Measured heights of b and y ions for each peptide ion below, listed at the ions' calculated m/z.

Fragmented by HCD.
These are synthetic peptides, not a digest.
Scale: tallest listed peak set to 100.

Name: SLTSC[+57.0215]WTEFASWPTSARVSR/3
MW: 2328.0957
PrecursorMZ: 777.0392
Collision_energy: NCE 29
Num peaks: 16
175.119 3 y1+
201.123 16 b2+
302.171 6 b3+
437.249 4 y8++
530.288 4 y9++
573.804 7 y10++
609.323 9 y11++
682.857 18 y12++
747.378 19 y13++
776.437 100 y7+
797.902 40 y14++
873.490 6 y8+
890.942 37 y15++
970.957 25 y16++
1014.473 27 y17++
1064.997 31 y18++

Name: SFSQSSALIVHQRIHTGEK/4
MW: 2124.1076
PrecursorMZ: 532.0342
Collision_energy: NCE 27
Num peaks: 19
147.113 11 y1+
235.108 37 b2+
322.140 5 b3+
450.198 2 b4+
477.612 4 y12+++
484.767 4 y8++
530.302 5 y14+++
553.297 17 y9++
559.313 23 y15+++
601.999 5 y16+++
602.831 19 y10++
624.262 3 b6+
631.010 51 y17+++
659.373 23 y11++
680.032 3 y18+++
715.915 21 y12++
751.434 15 y13++
794.950 21 y14++
838.466 100 y15++

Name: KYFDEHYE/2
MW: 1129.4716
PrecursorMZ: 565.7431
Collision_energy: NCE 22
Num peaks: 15
148.060 8 y1+
292.166 14 b2+
311.124 47 y2+
410.685 26 b6++
439.234 4 b3+
448.183 8 y3+
492.217 72 b7++
554.261 40 b4+
577.225 39 y4+
683.304 5 b5+
692.252 20 y5+
820.362 67 b6+
839.321 64 y6+
983.426 3 b7+
1002.384 100 y7+

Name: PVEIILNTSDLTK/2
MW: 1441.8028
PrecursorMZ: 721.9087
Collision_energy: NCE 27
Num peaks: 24
147.113 7 y1+
197.128 66 b2+
248.160 10 y2+
326.171 100 b3+
361.245 7 y3+
439.255 84 b4+
476.271 6 y4+
502.785 1 y9++
552.339 41 b5+
559.327 1 y10++
563.304 9 y5+
623.848 1 y11++
664.351 14 y6+
665.423 14 b6+
778.394 50 y7+
880.514 1 b8+
891.478 77 y8+
1004.562 63 y9+
1082.573 4 b10+
1117.646 31 y10+
1195.657 2 b11+
1246.689 66 y11+
1296.705 1 b12+
1345.757 8 y12+

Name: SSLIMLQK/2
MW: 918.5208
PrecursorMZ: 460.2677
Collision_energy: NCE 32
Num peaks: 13
147.113 22 y1+
175.071 38 b2+
275.171 36 y2+
288.155 15 b3+
316.694 2 y5++
373.236 4 y6++
388.255 47 y3+
401.239 5 b4+
519.296 100 y4+
532.280 1 b5+
632.380 94 y5+
745.464 42 y6+
832.496 8 y7+

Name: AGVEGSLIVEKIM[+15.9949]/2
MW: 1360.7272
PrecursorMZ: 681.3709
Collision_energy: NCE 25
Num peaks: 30
129.066 1 b2+
166.053 30 y1+
228.134 31 b3+
279.137 16 y2+
357.177 27 b4+
374.717 1 y6++
407.232 33 y3+
414.198 9 b5+
431.259 1 y7++
501.230 12 b6+
503.286 1 y9++
536.275 49 y4+
542.306 3 b11++
567.807 12 y10++
598.848 1 b12++
614.314 27 b7+
617.342 7 y11++
635.343 100 y5+
645.852 2 y12++
727.398 22 b8+
748.427 78 y6+
826.467 8 b9+
861.511 25 y7+
948.543 16 y8+
955.509 5 b10+
1005.565 37 y9+
1083.604 4 b11+
1134.608 14 y10+
1196.688 11 b12+
1233.676 1 y11+

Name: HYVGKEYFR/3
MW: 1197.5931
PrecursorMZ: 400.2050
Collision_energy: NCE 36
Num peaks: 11
175.119 88 y1+
301.130 100 b2+
322.187 56 y2+
357.682 6 b6++
400.198 16 b3+
457.219 16 b4+
485.251 92 y3+
614.293 76 y4+
742.388 4 y5+
799.410 36 y6+
898.478 5 y7+

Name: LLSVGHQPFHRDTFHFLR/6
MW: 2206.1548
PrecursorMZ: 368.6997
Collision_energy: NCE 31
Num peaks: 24
175.119 47 y1+
218.139 5 y3++
227.175 8 b2+
286.669 33 y4++
288.203 33 y2+
360.203 5 y5++
410.216 15 y9+++
410.727 4 y6++
435.271 85 y3+
459.239 6 y10+++
468.240 3 y7++
491.590 29 y11+++
534.276 3 y12+++
546.291 10 y8++
572.330 28 y4+
579.962 6 y13+++
598.969 16 y14+++
614.820 22 y9++
688.355 21 y10++
719.399 4 y5+
736.881 100 y11++
800.910 31 y12++
820.446 10 y6+
935.473 7 y7+

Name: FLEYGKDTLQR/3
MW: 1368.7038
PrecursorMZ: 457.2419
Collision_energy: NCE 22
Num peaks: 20
175.119 3 y1+
259.158 1 y4++
261.160 18 b2+
303.178 3 y2+
316.672 1 y5++
380.719 1 y6++
390.202 3 b3+
409.230 8 y7++
416.262 2 y3+
427.208 1 b7++
490.762 25 y8++
517.309 3 y4+
553.266 1 b4+
555.283 100 y9++
611.825 36 y10++
632.336 5 y5+
760.431 1 y6+
817.453 3 y7+
954.457 1 b8+
980.516 1 y8+

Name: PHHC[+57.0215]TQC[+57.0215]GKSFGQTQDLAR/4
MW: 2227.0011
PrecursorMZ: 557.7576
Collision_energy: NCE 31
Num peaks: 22
175.119 17 y1+
235.119 40 b2+
246.156 14 y2+
266.608 3 b4++
301.666 3 y5++
317.132 5 b5++
352.190 6 y6++
359.240 37 y3+
372.178 12 b3+
381.161 16 b6++
461.176 11 b7++
466.533 6 b12+++
474.267 100 y4+
509.219 5 b13+++
542.901 8 b14+++
602.326 57 y5+
699.296 19 b12++
703.373 41 y6+
734.354 6 y13++
761.315 6 b6+
763.325 35 b13++
813.849 12 b14++